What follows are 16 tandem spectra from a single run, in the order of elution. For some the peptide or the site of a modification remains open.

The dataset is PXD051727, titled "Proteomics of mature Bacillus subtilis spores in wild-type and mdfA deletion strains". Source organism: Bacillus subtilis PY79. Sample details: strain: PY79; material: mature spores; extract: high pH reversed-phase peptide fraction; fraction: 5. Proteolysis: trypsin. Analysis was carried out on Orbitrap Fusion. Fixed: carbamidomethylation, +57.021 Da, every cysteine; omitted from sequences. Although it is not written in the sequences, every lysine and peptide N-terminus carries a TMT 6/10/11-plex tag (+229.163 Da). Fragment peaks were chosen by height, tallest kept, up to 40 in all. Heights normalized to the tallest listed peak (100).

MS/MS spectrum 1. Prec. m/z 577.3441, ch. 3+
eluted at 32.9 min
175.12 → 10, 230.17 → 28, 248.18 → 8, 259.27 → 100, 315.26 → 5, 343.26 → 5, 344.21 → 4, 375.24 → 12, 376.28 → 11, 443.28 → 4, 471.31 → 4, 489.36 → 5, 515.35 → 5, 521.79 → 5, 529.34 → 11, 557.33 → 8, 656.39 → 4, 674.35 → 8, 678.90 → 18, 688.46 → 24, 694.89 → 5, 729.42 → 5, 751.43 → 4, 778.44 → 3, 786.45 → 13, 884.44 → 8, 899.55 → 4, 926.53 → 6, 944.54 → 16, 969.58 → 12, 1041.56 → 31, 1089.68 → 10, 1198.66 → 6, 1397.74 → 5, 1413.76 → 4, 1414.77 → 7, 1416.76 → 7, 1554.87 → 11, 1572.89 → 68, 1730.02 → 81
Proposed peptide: NVNVNRDAQIK with an M+1 precursor - 0.99
Modified residues: only the fixed ones
Elemental formula: C68[13C]8H131N21[15N]2O22
Intensity explained: 21%
Source protein: Proline--tRNA ligase (proS, O31755)
Interpreted peaks:
ion	m/z
y1	376.28
y2	489.36
y4	688.46
b1	344.21
b2	443.28
b3	557.33
b4	656.39
b6	926.53
b7	1041.56
cleaved tag	230.17

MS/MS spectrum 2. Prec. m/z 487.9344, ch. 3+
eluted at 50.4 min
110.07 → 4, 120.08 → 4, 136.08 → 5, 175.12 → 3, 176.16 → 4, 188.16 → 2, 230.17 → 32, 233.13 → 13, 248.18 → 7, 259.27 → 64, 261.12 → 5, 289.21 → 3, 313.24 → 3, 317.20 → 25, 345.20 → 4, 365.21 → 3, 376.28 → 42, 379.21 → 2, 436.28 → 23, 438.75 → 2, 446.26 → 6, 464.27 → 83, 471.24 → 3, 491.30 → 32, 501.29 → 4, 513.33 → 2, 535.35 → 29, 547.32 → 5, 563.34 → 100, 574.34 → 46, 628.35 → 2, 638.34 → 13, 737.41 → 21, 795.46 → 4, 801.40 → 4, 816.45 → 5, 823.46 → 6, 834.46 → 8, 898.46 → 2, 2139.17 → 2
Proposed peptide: SFVPYM[+15.9949]DK with an M+1 precursor - 0.99
Modified residues: oxidation on M6
Elemental formula: C62[13C]8H107N11[15N]2O18S
Intensity explained: 80%
Source protein: ATP synthase gamma chain (atpG, P37810)
Interpreted peaks:
ion	m/z
y1	376.28
y2	491.30
y3	638.34
y4	801.40
y5	898.46
b1	317.20
b2	464.27
b3	563.34
b5	823.46
y3-CH4SO	574.34
y4-CH4SO	737.41
y5-CH4SO	834.46
b2-H2O	446.26
a1	289.21
a2	436.28
a3	535.35
a5	795.46
internal-PY-CO	233.13
internal-PY	261.12
F immonium	120.08
Y immonium	136.08
cleaved tag	230.17

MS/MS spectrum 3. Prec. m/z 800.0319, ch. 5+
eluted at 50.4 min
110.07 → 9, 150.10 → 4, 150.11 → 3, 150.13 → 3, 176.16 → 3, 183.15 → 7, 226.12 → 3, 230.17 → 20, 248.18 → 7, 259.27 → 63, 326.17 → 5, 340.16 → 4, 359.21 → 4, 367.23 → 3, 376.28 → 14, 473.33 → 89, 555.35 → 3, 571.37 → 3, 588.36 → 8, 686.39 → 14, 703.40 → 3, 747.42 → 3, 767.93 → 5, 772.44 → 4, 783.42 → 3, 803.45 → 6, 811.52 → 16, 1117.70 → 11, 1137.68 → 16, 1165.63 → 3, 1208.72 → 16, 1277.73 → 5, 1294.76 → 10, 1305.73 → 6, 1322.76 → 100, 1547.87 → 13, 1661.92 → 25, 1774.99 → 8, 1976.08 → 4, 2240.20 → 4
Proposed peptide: HSKPTQANPQGGISNQEAPIHVSNVM[+15.9949]PLDPK with an M+1 precursor - 0.55; HSKPTQANPQGGISNQEAPIHVSN[+0.9840]VM[+15.9949]PLDPK - 0.25; HSKPTQANPQGGISNQ[+0.9840]EAPIHVSNVM[+15.9949]PLDPK - 0.05
The extra dalton could be deamidation or an isotope peak.
Source protein: Large ribosomal subunit protein uL24 (rplX, P0CI78)
Interpreted peaks (top candidate):
ion	m/z
y1	376.28
y2	473.33
y3	588.36
b1	367.23
b3	811.52
b6	1137.68
b7	1208.72
b8	1322.76
b10	1547.87
b12	1661.92
b13	1774.99
b15	1976.08
b8-NH3	1305.73
a8	1294.76
internal-PQ	226.12
internal-PLD	326.17
internal-NPQ	340.16
H immonium	110.07
cleaved tag	230.17

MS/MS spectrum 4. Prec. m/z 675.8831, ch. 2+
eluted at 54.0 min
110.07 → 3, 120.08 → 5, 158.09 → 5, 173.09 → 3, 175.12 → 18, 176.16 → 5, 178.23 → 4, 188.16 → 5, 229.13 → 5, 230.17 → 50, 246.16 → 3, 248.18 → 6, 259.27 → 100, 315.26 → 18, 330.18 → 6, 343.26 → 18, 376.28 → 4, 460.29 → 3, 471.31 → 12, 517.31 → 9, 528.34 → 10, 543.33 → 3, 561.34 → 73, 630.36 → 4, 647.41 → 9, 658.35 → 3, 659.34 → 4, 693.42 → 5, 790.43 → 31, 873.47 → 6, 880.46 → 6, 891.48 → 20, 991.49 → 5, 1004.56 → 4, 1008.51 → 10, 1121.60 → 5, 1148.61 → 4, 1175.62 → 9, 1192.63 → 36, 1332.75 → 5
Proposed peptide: IQGFN[+0.9840]TLTAR - 0.99
Modified residues: deamidation on N5
Elemental formula: C57[13C]4H100N15[15N]O18
Intensity explained: 60%
Source protein: Inner spore coat protein H (cotH, Q45535)
Interpreted peaks:
ion	m/z
y1	175.12
y2	246.16
y4	460.29
y5	561.34
y8	880.46
y9	1008.51
b1	343.26
b2	471.31
b3	528.34
b5	790.43
b6	891.48
b7	1004.56
y1-NH3	158.09
y2-NH3	229.13
y3-NH3	330.18
y5-H2O	543.33
y6-H2O	658.35
y6-NH3	659.34
y9-NH3	991.49
b6-H2O	873.47
a1	315.26
internal-TA	173.09
F immonium	120.08
cleaved tag	230.17

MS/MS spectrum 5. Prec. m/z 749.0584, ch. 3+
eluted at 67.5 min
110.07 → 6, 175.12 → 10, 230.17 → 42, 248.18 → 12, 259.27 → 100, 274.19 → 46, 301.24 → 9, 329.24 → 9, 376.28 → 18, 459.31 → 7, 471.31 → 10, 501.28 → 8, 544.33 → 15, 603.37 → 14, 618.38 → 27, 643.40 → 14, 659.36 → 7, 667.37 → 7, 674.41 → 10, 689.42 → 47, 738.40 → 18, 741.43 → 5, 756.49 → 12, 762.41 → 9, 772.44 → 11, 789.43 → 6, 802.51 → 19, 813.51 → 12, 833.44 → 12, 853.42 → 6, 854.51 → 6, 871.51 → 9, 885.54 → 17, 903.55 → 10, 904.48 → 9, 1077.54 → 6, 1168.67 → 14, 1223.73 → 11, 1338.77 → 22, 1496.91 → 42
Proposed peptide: IGAFALTEAGSGSDAGSM[+15.9949]K with an M+1 precursor - 0.99
Modified residues: oxidation on M18
Elemental formula: C90[13C]8H160N22[15N]2O33S
Intensity explained: 37%
Source protein: Acyl-CoA dehydrogenase (acdA, P45867)
Interpreted peaks:
ion	m/z
y1	376.28
y4	667.37
y6	853.42
b3	471.31
b4	618.38
b5	689.42
b6	802.51
b7	903.55
y2-CH4SO	459.31
y4-CH4SO	603.37
y5-CH4SO	674.41
y6-CH4SO	789.43
y10-CH4SO	1077.54
b7-H2O	885.54
cleaved tag	230.17

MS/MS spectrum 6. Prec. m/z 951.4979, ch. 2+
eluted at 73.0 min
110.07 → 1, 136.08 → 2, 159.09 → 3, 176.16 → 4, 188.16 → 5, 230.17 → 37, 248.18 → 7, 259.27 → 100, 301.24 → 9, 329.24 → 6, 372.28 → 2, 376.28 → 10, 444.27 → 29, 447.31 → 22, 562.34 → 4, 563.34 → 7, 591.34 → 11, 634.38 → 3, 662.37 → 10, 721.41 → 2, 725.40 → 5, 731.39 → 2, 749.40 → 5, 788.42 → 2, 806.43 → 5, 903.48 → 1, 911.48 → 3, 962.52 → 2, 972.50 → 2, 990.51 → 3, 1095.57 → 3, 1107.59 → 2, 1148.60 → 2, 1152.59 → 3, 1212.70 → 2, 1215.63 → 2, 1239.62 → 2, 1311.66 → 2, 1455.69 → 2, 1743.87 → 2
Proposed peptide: VDFASGPSWYDAK with an M+1 precursor - 0.99
Modified residues: only the fixed ones
Elemental formula: C83[13C]8H131N17[15N]2O25
Intensity explained: 59%
Source protein: DNA polymerase I (polA, O34996)
Interpreted peaks:
ion	m/z
y1	376.28
y2	447.31
y3	562.34
y4	725.40
y5	911.48
y7	1095.57
y8	1152.59
y9	1239.62
b1	329.24
b2	444.27
b3	591.34
b4	662.37
b5	749.40
b6	806.43
b7	903.48
b8	990.51
b5-H2O	731.39
b6-H2O	788.42
b8-H2O	972.50
a1	301.24
a3	563.34
a4	634.38
a5	721.41
a8	962.52
Y immonium	136.08
W immonium	159.09
cleaved tag	230.17

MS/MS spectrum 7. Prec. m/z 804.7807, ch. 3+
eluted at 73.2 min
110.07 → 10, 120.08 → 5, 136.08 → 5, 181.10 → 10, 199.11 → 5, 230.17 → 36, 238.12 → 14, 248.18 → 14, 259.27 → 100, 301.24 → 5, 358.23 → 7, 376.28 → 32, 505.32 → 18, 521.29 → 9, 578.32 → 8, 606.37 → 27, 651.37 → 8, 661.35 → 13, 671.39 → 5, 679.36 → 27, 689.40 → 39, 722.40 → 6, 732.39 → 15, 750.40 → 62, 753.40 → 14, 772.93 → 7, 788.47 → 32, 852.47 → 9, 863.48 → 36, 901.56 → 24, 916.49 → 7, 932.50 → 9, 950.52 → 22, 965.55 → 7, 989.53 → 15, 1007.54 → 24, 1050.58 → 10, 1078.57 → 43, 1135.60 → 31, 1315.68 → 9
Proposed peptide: GAYGTALSGAGPTILVM[+15.9949]TEK with an M+1 precursor - 0.99
Modified residues: oxidation on M17
Elemental formula: C101[13C]8H181N23[15N]2O33S
Intensity explained: 79%
Source protein: Homoserine kinase (thrB, P04948)
Interpreted peaks:
ion	m/z
y1	376.28
y2	505.32
y3	606.37
y4	753.40
y5	852.47
y6	965.55
b2	358.23
b3	521.29
b4	578.32
b5	679.36
b6	750.40
b7	863.48
b8	950.52
b9	1007.54
b10	1078.57
b11	1135.60
y4-CH4SO	689.40
y5-CH4SO	788.47
y6-CH4SO	901.56
y12-H2O²⁺	722.40
b5-H2O	661.35
b6-H2O	732.39
b8-H2O	932.50
b9-H2O	989.53
b13-H2O	1315.68
a5	651.37
a10	1050.58
internal-PT-H2O	181.10
internal-PT	199.11
Y immonium	136.08
cleaved tag	230.17

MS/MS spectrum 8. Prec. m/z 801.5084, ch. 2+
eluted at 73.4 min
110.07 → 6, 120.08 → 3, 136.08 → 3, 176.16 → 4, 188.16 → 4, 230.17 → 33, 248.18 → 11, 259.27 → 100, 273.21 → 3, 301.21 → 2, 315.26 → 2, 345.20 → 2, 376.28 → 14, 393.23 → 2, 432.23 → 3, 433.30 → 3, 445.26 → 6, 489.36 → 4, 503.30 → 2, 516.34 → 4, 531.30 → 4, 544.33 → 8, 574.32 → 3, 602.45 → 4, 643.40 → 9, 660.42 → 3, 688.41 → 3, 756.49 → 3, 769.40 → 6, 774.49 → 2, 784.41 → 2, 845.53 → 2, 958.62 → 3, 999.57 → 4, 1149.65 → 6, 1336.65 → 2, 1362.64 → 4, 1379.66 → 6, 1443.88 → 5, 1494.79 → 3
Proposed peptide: AGSVVIAGDILK with an M+1 precursor - 0.99
Modified residues: only the fixed ones
Elemental formula: C67[13C]8H131N15[15N]2O20
Intensity explained: 34%
Source protein: Glycerol-3-phosphate acyltransferase (plsY, Q45064)
Interpreted peaks:
ion	m/z
y1	376.28
y2	489.36
y3	602.45
y5	774.49
y6	845.53
y7	958.62
b1	301.21
b3	445.26
b4	544.33
b5	643.40
b6	756.49
b9	999.57
a1	273.21
a4	516.34
cleaved tag	230.17

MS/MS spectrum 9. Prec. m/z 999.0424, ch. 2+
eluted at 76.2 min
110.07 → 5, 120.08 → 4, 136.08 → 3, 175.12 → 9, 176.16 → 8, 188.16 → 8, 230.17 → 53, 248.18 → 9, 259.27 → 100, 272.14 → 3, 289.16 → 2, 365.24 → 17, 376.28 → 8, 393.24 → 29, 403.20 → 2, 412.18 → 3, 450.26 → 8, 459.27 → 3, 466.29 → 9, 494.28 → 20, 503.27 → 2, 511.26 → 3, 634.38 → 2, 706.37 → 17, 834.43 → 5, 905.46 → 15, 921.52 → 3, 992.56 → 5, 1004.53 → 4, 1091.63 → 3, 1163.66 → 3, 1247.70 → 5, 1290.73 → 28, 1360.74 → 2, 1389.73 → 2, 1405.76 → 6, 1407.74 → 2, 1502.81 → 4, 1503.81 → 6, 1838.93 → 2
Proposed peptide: YTPN[+0.9840]GAAVATFTLAVNR with an M+1 precursor - 0.90
Modified residues: deamidation on N4
Elemental formula: C87[13C]4H143N22[15N]O27
Intensity explained: 60%
Source protein: Single-stranded DNA-binding protein A (ssbA, P37455)
Interpreted peaks:
ion	m/z
y1	175.12
y2	289.16
y4	459.27
y8	921.52
y9	992.56
y10	1091.63
y13	1290.73
y14	1405.76
y15	1502.81
b1	393.24
b2	494.28
b4	706.37
b6	834.43
b7	905.46
b8	1004.53
y2-NH3	272.14
a1	365.24
a2	466.29
internal-PN[+0.9840]GAA	412.18
internal-PN[+0.9840]GAAV	511.26
F immonium	120.08
Y immonium	136.08
cleaved tag	230.17
y15 iso1	1503.81

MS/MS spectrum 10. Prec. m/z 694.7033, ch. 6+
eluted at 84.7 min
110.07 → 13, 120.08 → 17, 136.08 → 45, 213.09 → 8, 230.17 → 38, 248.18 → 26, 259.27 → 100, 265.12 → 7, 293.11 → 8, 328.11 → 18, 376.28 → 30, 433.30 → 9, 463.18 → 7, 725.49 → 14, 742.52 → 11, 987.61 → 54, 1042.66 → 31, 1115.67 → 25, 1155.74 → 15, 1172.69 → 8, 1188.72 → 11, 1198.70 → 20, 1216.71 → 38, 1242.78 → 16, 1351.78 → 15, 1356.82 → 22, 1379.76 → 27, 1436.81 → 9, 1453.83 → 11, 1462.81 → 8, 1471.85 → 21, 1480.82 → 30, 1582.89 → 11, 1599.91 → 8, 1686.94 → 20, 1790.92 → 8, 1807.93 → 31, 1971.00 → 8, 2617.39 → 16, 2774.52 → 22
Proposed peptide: VKWDQTYTPDDYVYEISQDNSLSNVPLRK with an M+2 precursor - 0.99
Modified residues: only the fixed ones
Elemental formula: C179[13C]12H293N42[15N]3O58
Intensity explained: 72%
Source protein: D-alanyl-D-alanine carboxypeptidase DacA (dacA, P08750)
Interpreted peaks:
ion	m/z
y1	376.28
y4	742.52
y7	1042.66
y8	1155.74
y9	1242.78
y10	1356.82
y11	1471.85
y12	1599.91
y13	1686.94
b4	987.61
b5	1115.67
b6	1216.71
b7	1379.76
b8	1480.82
b11	1807.93
b12	1971.00
y4-NH3	725.49
y11-H2O	1453.83
y12-NH3	1582.89
b6-H2O	1198.70
b8-H2O	1462.81
a6	1188.72
a7	1351.78
internal-PD	213.09
internal-TY	265.12
internal-YE	293.11
internal-PDD	328.11
Y immonium	136.08
cleaved tag	230.17

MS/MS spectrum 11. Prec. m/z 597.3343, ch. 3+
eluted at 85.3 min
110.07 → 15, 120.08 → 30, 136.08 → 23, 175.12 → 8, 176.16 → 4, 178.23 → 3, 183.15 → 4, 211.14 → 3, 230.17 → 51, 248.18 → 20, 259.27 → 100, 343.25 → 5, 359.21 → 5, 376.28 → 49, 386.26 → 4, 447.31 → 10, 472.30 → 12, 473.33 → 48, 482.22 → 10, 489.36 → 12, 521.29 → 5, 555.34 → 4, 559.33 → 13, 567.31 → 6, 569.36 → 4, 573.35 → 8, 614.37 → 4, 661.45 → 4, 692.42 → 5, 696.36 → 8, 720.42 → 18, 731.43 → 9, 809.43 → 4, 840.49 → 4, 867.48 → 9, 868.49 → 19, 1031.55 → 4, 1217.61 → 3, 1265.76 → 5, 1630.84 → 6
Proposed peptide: EITFFYADVPK with an M+2 precursor - 0.90
Modified residues: only the fixed ones
Elemental formula: C81[13C]8H132N14[15N]2O22
Intensity explained: 50%
Source protein: Sporulation-killing factor biosynthesis protein SkfC (skfC, O31425)
Interpreted peaks:
ion	m/z
y1	376.28
y2	473.33
b1	359.21
b2	472.30
b3	573.35
b4	720.42
b5	867.48
b3-H2O	555.34
a4	692.42
F immonium	120.08
Y immonium	136.08
cleaved tag	230.17
b5 iso1	868.49

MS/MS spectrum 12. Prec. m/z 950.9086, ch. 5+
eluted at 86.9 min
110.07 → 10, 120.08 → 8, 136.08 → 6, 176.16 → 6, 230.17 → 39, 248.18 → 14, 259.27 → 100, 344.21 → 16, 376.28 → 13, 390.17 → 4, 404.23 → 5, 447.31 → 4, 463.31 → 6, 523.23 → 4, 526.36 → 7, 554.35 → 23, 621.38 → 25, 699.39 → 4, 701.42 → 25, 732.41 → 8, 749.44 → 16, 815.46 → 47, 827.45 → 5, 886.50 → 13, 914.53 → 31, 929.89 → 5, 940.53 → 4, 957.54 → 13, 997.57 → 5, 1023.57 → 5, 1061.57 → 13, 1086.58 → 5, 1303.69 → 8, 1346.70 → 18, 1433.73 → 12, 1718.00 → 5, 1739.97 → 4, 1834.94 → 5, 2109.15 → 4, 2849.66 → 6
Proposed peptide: NPLFNVM[+15.9949]VTTENPDKEQLTLQNLSISPYEAHQGTSK with an M+3 precursor - 0.80
Interpreted peaks:
ion	m/z
y1	376.28
y2	463.31
y4	621.38
y5	749.44
y6	886.50
y7	957.54
y8	1086.58
y10	1346.70
y11	1433.73
b1	344.21
b3	554.35
b4	701.42
b5	815.46
b6	914.53
b7	1061.57
y5-NH3	732.41
b7-CH4SO	997.57
a3	526.36
internal-PYE	390.17
internal-PDKE	699.39
internal-PDKEQ	827.45
internal-PDKEQL	940.53
H immonium	110.07
F immonium	120.08
Y immonium	136.08
cleaved tag	230.17

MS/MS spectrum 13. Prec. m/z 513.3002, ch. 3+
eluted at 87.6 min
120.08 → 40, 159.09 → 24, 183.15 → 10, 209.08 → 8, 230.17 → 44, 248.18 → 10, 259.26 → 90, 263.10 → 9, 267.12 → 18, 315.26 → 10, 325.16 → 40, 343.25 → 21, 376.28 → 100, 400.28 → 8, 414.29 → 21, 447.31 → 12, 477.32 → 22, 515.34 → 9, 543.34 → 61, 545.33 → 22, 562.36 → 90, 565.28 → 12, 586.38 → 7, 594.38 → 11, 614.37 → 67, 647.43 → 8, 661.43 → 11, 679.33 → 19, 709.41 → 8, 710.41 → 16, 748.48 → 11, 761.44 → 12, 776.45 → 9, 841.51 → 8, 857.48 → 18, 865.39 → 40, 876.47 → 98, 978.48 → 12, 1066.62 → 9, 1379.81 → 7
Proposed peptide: LAEAFDVWK with an M+1 precursor - 0.99
Modified residues: only the fixed ones
Elemental formula: C68[13C]8H115N13[15N]2O18
Intensity explained: 62%
Source protein: Peroxiredoxin Bcp (ygaF, Q796Y8)
Interpreted peaks:
ion	m/z
y1	376.28
y2	562.36
y3	661.43
y4	776.45
b1	343.25
b2	414.29
b3	543.34
b4	614.37
b5	761.44
b6	876.47
y2-NH3	545.33
a1	315.26
a3	515.34
a4	586.38
internal-FD	263.10
F immonium	120.08
W immonium	159.09
cleaved tag	230.17

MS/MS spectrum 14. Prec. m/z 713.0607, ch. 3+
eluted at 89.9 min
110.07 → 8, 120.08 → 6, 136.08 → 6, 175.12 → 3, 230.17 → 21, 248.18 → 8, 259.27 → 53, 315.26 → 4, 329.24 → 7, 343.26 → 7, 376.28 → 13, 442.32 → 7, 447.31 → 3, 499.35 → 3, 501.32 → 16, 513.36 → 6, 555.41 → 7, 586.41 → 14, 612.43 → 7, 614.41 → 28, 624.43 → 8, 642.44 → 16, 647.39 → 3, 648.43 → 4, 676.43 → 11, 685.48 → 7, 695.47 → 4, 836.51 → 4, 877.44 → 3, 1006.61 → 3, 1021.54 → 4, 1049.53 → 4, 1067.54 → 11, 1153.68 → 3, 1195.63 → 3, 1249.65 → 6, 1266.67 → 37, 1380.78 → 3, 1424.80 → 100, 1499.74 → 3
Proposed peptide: LLGYPASTNLDDYVLPR with an M+1 precursor - 0.70
Interpreted peaks:
ion	m/z
y1	175.12
y5	647.39
y7	877.44
b1	343.26
b3	513.36
b4	676.43
a1	315.26
a4	648.43
Y immonium	136.08
cleaved tag	230.17

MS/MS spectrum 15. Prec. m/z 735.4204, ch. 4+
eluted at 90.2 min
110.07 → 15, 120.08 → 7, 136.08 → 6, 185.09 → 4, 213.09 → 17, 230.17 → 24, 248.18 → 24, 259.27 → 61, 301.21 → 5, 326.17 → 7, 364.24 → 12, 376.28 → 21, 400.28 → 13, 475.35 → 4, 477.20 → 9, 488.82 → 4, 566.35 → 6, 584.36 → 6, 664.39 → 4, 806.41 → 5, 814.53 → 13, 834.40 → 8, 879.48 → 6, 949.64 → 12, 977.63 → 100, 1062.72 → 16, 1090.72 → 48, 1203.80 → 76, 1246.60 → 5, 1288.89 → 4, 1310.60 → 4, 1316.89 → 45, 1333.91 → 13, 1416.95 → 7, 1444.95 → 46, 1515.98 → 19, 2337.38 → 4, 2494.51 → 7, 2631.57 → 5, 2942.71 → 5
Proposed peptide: VKGPHILLQALPDIIEEHPDVM[+15.9949] - 0.55; VKGPHILLQALPDIIEEHP[+15.9949]DVM - 0.30
The peaks do not settle the modification site.
Source protein: Spore coat protein SA (cotSA, P46915)
Interpreted peaks (top candidate):
ion	m/z
y4	477.20
y11	1310.60
b5	977.63
b6	1090.72
b6³⁺	364.24
b7	1203.80
b8	1316.89
b9	1444.95
b10	1515.98
y11-CH4SO	1246.60
a5	949.64
a6	1062.72
a8	1288.89
a9	1416.95
internal-PD-CO	185.09
internal-PD	213.09
internal-LPD	326.17
H immonium	110.07
cleaved tag	230.17

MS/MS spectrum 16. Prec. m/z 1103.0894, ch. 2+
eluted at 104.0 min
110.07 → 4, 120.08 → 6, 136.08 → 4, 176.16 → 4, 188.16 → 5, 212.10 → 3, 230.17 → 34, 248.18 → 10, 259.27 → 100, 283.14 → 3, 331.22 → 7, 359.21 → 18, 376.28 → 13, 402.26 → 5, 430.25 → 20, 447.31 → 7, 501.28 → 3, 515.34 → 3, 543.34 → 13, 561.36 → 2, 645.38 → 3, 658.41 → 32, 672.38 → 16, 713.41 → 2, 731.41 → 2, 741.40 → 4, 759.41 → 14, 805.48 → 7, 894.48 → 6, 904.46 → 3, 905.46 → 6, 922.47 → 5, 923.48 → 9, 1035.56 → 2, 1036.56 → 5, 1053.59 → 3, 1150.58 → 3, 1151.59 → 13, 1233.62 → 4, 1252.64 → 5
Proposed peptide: EALESYIDTFFPNAK with an M+2 precursor - 0.99
Modified residues: only the fixed ones
Elemental formula: C97[13C]8H157N19[15N]2O30
Intensity explained: 66%
Source protein: Spore photoproduct lyase (splB, P37956)
Interpreted peaks:
ion	m/z
y1	376.28
y2	447.31
y3	561.36
y4	658.41
y5	805.48
y7	1053.59
b1	359.21
b2	430.25
b3	543.34
b4	672.38
b5	759.41
b6	922.47
b7	1035.56
b8	1150.58
y7-NH3	1036.56
y8-NH3	1151.59
b5-H2O	741.40
b6-H2O	904.46
b9-H2O	1233.62
a1	331.22
a2	402.26
a3	515.34
a5	731.41
a6	894.48
internal-PN	212.10
internal-PNA	283.14
F immonium	120.08
Y immonium	136.08
cleaved tag	230.17
b6-H2O iso1	905.46
b6 iso1	923.48